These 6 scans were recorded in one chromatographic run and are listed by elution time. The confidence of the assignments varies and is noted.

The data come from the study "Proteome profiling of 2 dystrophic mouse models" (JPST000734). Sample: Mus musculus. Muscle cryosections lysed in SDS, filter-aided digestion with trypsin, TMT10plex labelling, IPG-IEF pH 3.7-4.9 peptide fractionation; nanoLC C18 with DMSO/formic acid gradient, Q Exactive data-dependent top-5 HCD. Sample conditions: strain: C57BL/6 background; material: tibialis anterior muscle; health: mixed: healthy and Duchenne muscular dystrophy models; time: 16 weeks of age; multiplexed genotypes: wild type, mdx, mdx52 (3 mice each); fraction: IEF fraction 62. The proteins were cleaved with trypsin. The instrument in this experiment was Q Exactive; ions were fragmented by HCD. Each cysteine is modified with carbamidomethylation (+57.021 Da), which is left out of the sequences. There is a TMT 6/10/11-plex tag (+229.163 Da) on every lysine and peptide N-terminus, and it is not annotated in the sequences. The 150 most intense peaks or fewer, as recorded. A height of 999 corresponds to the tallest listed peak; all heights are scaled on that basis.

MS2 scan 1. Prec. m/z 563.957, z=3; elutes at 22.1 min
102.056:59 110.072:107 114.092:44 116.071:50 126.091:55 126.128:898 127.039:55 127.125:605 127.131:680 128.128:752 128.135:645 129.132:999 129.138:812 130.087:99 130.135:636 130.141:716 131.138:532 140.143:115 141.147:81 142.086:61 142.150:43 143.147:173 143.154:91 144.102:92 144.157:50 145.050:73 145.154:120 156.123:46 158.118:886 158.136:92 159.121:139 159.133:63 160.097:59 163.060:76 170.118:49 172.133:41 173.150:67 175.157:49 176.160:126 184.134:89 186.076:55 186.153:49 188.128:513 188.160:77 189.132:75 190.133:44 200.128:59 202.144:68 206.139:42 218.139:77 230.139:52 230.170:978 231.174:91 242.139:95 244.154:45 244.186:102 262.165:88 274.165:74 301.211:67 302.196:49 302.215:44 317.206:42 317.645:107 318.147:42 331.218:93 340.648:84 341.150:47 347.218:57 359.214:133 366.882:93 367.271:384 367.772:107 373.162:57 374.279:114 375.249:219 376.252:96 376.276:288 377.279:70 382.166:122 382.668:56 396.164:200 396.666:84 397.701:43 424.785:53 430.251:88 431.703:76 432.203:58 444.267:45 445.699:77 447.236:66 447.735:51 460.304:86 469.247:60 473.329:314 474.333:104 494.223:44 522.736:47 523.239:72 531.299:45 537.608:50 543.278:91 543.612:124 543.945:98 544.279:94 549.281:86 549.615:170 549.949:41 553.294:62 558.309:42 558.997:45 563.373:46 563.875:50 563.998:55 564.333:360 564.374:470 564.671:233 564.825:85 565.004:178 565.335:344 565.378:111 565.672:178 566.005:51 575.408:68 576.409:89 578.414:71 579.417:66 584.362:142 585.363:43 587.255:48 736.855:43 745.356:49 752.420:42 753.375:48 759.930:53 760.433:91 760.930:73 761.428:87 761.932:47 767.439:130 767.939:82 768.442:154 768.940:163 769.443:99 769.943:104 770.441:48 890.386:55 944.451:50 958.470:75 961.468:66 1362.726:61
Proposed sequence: EHGAEVPTEPK, carrying a calcium ion in place of two protons (+37.947 Da) at an undetermined site
Certainty: low, 40%
Annotated peaks:
ion	m/z
immonium E	102.056
immonium H	110.072
tag reporter	126.128
tag reporter	127.125
tag reporter	127.131
tag reporter	128.128
tag reporter	128.135
tag reporter	129.132
tag reporter	129.138
tag reporter	130.135
tag reporter	130.141
tag reporter	131.138
intact tag	230.170
intact tag isotope	231.174
a1	331.218
b1	359.214
y1	376.276
y1 isotope	377.279
b5^2+	396.164
b5^2+ isotope	396.666
b6^2+	445.699
y2	473.329
y2 isotope	474.333
b7^2+	494.223
b3	553.294
y3-H2O	584.362
y3-H2O isotope	585.363
b6	890.386

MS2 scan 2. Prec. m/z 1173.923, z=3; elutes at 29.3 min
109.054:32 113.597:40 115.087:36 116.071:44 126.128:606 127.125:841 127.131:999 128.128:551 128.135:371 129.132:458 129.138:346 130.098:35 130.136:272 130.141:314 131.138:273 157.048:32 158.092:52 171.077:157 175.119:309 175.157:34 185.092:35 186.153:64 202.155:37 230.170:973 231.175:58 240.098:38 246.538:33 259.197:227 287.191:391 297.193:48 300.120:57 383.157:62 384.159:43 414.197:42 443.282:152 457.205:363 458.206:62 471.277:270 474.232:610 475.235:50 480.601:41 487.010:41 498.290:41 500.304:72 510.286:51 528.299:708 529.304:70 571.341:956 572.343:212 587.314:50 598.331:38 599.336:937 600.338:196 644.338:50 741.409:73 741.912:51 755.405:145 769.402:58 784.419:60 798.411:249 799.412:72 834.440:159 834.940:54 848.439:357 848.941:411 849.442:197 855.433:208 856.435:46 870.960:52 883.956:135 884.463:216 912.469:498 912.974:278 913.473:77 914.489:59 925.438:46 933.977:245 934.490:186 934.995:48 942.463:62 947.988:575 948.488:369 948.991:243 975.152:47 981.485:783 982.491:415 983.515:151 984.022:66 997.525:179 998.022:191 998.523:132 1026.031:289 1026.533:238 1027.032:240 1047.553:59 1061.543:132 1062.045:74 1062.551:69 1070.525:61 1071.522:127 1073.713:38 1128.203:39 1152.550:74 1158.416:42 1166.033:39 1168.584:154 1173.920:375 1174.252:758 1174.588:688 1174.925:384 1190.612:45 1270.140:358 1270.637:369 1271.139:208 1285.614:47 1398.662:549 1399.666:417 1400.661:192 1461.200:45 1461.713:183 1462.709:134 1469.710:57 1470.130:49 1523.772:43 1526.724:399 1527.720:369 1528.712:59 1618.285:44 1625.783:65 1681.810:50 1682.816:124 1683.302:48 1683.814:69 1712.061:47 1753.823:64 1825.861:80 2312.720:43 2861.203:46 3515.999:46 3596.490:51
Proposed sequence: GPSGAP[Oxidation]GPDGNKGEAGAVGAP[Oxidation]GSAGASGPGGLP[Oxidation]GER
Certainty: moderate, 75%
Annotated peaks:
ion	m/z
tag reporter	126.128
tag reporter	127.125
tag reporter	127.131
tag reporter	128.128
tag reporter	128.135
tag reporter	129.132
tag reporter	129.138
tag reporter	130.136
tag reporter	130.141
tag reporter	131.138
y1-NH3	158.092
int P[Oxidation]G	171.077
y1	175.119
int PS	185.092
intact tag	230.170
intact tag isotope	231.175
a1	259.197
b1	287.191
int P[Oxidation]GE	300.120
int P[Oxidation]GPD	383.157
a3	443.282
y4-NH3	457.205
y4-NH3 isotope	458.206
b3	471.277
y4	474.232
y4 isotope	475.235
a4	500.304
b4-H2O	510.286
b4	528.299
b4 isotope	529.304
a5	571.341
a5 isotope	572.343
y5	587.314
b5	599.336
b5 isotope	600.338
y6	644.338
a7	741.409
b12^2+	755.405
b7	769.402
y8	798.411
y8 isotope	799.412
b14^2+	848.439
b14^2+ isotope	848.941
b14^2+ 2nd isotope	849.442
y9	855.433
y9 isotope	856.435
b15^2+	883.956
b15^2+ isotope	884.463
b16^2+	912.469
b16^2+ isotope	912.974
b16^2+ 2nd isotope	913.473
y10-NH3	925.438
y10	942.463
b17^2+	947.988
b17^2+ isotope	948.488
b17^2+ 2nd isotope	948.991
b9	981.485
b9 isotope	982.491
b18^2+	997.525
b18^2+ isotope	998.022
b18^2+ 2nd isotope	998.523
b19^2+	1026.031
b19^2+ isotope	1026.533
b19^2+ 2nd isotope	1027.032
b20^2+	1061.543
b20^2+ isotope	1062.045
b20^2+ 2nd isotope	1062.551
y12	1070.525
b11	1152.550
prec^3+	1173.920
prec^3+ isotope	1174.252
prec^3+ 2nd isotope	1174.588
prec^3+ 3rd isotope	1174.925
y27^2+	1270.140
y27^2+ isotope	1270.637
y27^2+ 2nd isotope	1271.139
y15	1285.614
y16	1398.662
y16 isotope	1399.666
y16 2nd isotope	1400.661
y31^2+	1461.200
y17	1469.710
b32^2+	1523.772
y18	1526.724
y18 isotope	1527.720
y18 2nd isotope	1528.712
y19	1625.783

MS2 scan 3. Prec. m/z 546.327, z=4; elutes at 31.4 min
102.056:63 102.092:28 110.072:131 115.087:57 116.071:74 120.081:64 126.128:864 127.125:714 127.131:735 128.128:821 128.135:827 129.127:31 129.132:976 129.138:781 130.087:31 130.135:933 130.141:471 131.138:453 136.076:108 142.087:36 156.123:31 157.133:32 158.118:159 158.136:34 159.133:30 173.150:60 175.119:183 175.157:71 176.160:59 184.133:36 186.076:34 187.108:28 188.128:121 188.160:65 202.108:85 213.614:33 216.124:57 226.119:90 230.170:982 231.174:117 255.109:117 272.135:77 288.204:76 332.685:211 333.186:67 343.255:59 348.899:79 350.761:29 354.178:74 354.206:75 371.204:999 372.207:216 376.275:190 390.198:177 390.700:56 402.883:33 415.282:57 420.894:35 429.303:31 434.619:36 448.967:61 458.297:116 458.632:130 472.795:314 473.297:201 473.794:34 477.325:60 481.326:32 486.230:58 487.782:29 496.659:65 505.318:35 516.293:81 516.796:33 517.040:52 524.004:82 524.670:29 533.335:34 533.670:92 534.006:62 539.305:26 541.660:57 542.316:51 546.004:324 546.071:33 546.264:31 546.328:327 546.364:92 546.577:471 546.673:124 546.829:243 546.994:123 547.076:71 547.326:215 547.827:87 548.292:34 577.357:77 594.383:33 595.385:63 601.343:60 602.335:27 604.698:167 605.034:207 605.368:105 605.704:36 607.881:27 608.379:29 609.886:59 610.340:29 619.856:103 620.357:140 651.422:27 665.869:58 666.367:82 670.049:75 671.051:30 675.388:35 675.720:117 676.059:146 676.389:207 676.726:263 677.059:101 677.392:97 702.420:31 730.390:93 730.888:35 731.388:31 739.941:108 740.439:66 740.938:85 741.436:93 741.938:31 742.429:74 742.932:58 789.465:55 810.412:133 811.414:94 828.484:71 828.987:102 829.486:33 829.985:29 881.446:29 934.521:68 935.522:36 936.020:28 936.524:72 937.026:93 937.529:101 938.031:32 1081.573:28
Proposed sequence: LKEDKAPQVDVD[Dehydrated]R
Certainty: high, 90%
Annotated peaks:
ion	m/z
immonium E	102.056
tag reporter	126.128
tag reporter	127.125
tag reporter	127.131
tag reporter	128.128
tag reporter	128.135
tag reporter	129.127
tag reporter	129.132
tag reporter	129.138
tag reporter	130.135
tag reporter	130.141
tag reporter	131.138
y1	175.119
intact tag	230.170
intact tag isotope	231.174
y2-NH3	255.109
y2	272.135
b1	343.255
b2^2+	350.761
y3-NH3	354.178
y3	371.204
y3 isotope	372.207
b3^2+	415.282
b5^3+	434.619
b6^3+	458.297
b6^3+ isotope	458.632
b4^2+	472.795
b4^2+ isotope	473.297
b4^2+ 2nd isotope	473.794
y4	486.230
b8^3+	533.335
prec^4+	546.328
prec^4+ isotope	546.577
prec^4+ 2nd isotope	546.829
prec^4+ 3rd isotope	547.076
int KED	602.335
b10^3+	604.698
b10^3+ isotope	605.034
b10^3+ 2nd isotope	605.368
b10^3+ 3rd isotope	605.704
y9^2+	619.856
y9^2+ isotope	620.357
b5^2+	651.422
y7	810.412
y7 isotope	811.414
y8	881.446

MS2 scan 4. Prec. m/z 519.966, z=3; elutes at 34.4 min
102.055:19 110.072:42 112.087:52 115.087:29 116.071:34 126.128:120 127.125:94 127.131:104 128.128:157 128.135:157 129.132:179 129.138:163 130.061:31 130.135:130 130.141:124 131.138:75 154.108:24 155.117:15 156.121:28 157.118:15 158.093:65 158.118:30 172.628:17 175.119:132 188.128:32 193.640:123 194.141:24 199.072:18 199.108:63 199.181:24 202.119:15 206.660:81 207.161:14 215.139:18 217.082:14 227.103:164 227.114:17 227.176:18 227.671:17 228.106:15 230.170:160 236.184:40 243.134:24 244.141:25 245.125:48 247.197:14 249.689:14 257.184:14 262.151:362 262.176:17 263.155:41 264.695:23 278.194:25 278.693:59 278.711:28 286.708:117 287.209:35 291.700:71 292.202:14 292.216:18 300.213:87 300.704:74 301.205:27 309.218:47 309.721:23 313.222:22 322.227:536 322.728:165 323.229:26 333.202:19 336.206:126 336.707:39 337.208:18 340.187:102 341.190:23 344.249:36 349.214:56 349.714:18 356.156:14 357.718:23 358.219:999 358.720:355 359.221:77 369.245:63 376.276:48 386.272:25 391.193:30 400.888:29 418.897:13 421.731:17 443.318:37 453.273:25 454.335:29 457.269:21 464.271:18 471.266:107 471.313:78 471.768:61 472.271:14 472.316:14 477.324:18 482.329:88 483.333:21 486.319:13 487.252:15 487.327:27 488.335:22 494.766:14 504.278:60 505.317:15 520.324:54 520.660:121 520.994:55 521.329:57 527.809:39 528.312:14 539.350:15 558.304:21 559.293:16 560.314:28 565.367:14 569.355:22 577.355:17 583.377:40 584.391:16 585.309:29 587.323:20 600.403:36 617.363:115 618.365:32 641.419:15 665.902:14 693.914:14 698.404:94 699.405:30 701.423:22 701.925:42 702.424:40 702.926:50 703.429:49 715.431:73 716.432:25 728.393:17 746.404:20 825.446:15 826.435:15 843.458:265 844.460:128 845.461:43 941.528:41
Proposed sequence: RITDPEILESR
Certainty: very high, 99%
Annotated peaks:
ion	m/z
immonium E	102.055
immonium R-NH3	112.087
tag reporter	126.128
tag reporter	127.125
tag reporter	127.131
tag reporter	128.128
tag reporter	128.135
tag reporter	129.132
tag reporter	129.138
tag reporter	130.135
tag reporter	130.141
tag reporter	131.138
y1-NH3	158.093
y1	175.119
b1^2+	193.640
b1^2+ isotope	194.141
int TD-H2O	199.072
int PE-CO	199.108
int IL-CO	199.181
int IT	215.139
int TD	217.082
int PE	227.103
int IL	227.176
intact tag	230.170
int EI	243.134
y2-H2O	244.141
y2-NH3	245.125
y2	262.151
y2 isotope	263.155
b3-H2O^2+	291.700
b3-H2O^2+ isotope	292.202
b3^2+	300.704
b3^2+ isotope	301.205
int PEI	340.187
int PEI isotope	341.190
b4-H2O^2+	349.214
b4-H2O^2+ isotope	349.714
b4^2+	358.219
b4^2+ isotope	358.720
b4^2+ 2nd isotope	359.221
b1	386.272
y3	391.193
int PEIL	453.273
b6^2+	471.266
b6^2+ isotope	471.768
b6^2+ 2nd isotope	472.271
b2-NH3	482.329
b2-NH3 isotope	483.333
y4-NH3	487.252
y4	504.278
b7^2+	527.809
b7^2+ isotope	528.312
b3-NH3	583.377
b3	600.403
y5	617.363
y5 isotope	618.365
b4-NH3	698.404
b4-NH3 isotope	699.405
b4	715.431
b4 isotope	716.432
y6-H2O	728.393
y6	746.404
y7-H2O	825.446
y7-NH3	826.435
y7	843.458
y7 isotope	844.460
y7 2nd isotope	845.461
b6	941.528

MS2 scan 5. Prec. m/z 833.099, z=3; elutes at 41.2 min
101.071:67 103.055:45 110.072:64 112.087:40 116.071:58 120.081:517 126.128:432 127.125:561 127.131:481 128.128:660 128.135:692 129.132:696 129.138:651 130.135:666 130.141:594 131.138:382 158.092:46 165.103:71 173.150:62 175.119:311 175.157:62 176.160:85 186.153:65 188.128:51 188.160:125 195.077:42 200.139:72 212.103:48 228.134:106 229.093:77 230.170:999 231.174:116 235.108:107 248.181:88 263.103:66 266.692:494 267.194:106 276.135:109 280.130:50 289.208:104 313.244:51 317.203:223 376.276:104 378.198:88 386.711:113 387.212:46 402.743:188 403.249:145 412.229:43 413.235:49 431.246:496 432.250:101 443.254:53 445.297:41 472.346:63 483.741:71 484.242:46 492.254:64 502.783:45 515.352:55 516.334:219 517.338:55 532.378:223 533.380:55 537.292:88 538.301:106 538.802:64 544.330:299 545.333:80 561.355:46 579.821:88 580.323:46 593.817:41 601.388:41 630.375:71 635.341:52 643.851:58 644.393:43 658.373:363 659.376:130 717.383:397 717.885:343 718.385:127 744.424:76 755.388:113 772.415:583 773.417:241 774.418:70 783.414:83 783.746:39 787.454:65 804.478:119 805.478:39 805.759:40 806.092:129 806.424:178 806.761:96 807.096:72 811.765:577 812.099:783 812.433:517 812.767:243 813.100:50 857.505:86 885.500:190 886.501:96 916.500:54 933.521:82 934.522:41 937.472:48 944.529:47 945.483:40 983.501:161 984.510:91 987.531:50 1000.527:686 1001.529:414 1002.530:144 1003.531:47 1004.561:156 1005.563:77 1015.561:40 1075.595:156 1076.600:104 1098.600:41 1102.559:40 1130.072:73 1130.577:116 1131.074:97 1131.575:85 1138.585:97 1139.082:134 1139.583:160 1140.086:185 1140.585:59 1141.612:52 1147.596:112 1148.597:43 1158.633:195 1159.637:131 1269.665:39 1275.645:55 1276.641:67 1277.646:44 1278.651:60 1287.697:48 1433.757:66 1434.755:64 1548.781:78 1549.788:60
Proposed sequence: SNLNNIDFQM[Oxidation]AAEE[Methyl]EKR
Certainty: moderate, 75%
Alternative assignments: SNLNNIDFQM[Oxidation]AAEEE[Methyl]KR - very low, 15%
Annotated peaks, assuming the first:
ion	m/z
immonium Q	101.071
immonium R-NH3	112.087
immonium F	120.081
tag reporter	126.128
tag reporter	127.125
tag reporter	127.131
tag reporter	128.128
tag reporter	128.135
tag reporter	129.132
tag reporter	129.138
tag reporter	130.135
tag reporter	130.141
tag reporter	131.138
y1-NH3	158.092
y1	175.119
int NL-CO	200.139
int NL	228.134
int NN	229.093
intact tag	230.170
intact tag isotope	231.174
int DF-CO	235.108
int DF	263.103
y2^2+	266.692
y2^2+ isotope	267.194
int FQ	276.135
a1	289.208
b1	317.203
y4^2+	402.743
y4^2+ isotope	403.249
b2-H2O	413.235
b2	431.246
b2 isotope	432.250
y6^2+	502.783
y2-NH3	515.352
a3	516.334
a3 isotope	517.338
y2	532.378
y2 isotope	533.380
y7^2+	538.301
y7^2+ isotope	538.802
b3	544.330
b3 isotope	545.333
a4	630.375
y3-NH3	644.393
b4	658.373
b4 isotope	659.376
a5	744.424
b5-NH3	755.388
b5	772.415
b5 isotope	773.417
b5 2nd isotope	774.418
y4-NH3	787.454
y4	804.478
y4 isotope	805.478
prec-CH4SO^3+	811.765
prec-CH4SO^3+ isotope	812.099
prec-CH4SO^3+ 2nd isotope	812.433
prec-CH4SO^3+ 3rd isotope	812.767
a6	857.505
b6	885.500
b6 isotope	886.501
y5-NH3	916.500
y5	933.521
y5 isotope	934.522
b7-NH3	983.501
b7-NH3 isotope	984.510
y6-NH3	987.531
b7	1000.527
b7 isotope	1001.529
b7 2nd isotope	1002.530
b7 3rd isotope	1003.531
y6	1004.561
y6 isotope	1005.563
y7	1075.595
y7 isotope	1076.600
b8-NH3	1130.577
b8-NH3 isotope	1131.575
b8	1147.596
b8 isotope	1148.597
y8-CH4SO	1158.633
y8-CH4SO isotope	1159.637
b9	1275.645
b9 isotope	1276.641
b9 2nd isotope	1277.646
b9 3rd isotope	1278.651
y10-CH4SO	1433.757
y10-CH4SO isotope	1434.755
y11-CH4SO	1548.781
y11-CH4SO isotope	1549.788

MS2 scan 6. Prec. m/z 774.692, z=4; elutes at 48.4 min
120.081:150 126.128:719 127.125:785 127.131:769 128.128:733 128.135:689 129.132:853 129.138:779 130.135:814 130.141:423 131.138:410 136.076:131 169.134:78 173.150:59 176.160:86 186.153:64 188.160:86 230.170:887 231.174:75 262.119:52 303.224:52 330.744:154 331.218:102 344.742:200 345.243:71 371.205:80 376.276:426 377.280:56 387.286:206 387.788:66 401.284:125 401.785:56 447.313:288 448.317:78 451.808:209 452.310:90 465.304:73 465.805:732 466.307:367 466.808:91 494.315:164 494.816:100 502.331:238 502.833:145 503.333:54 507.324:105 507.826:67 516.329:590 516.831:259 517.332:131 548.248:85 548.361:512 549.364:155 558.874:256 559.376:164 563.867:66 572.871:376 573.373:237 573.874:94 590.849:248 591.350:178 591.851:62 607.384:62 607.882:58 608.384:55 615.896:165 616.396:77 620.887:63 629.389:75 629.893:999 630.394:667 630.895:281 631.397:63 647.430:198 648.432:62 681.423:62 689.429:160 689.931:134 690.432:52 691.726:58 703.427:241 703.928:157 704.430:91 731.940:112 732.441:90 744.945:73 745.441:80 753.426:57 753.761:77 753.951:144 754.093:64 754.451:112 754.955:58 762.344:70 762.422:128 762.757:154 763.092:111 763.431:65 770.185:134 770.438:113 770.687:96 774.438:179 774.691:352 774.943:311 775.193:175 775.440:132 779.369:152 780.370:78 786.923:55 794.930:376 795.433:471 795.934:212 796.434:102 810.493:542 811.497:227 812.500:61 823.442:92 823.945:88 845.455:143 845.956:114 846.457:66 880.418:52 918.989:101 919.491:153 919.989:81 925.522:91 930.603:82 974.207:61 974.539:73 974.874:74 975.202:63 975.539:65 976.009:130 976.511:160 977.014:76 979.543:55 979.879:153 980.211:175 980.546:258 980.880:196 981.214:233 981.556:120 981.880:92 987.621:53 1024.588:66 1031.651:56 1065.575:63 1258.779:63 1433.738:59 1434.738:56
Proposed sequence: unassigned